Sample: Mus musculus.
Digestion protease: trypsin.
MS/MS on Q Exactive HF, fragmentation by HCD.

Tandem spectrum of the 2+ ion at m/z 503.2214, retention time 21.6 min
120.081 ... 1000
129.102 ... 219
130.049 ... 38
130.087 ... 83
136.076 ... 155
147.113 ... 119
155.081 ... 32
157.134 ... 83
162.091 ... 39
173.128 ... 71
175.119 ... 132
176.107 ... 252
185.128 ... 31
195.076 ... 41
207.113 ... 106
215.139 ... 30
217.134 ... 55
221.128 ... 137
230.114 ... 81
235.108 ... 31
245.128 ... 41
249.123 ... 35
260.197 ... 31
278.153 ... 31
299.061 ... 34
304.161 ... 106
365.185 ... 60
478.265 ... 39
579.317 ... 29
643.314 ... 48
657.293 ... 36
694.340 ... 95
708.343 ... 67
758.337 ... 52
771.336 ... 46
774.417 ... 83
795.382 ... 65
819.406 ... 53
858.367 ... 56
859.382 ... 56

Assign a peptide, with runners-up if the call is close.
FSNYESMK
Chance of being right: 99%

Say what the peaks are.
147.113 → y1
278.153 → y2
365.185 → y3
657.293 → y5
771.336 → y6
858.367 → y7
235.108 → b2
129.102 → y1-H2O
130.087 → y1-NH3
207.113 → a2
120.081 → immonium F
136.076 → immonium Y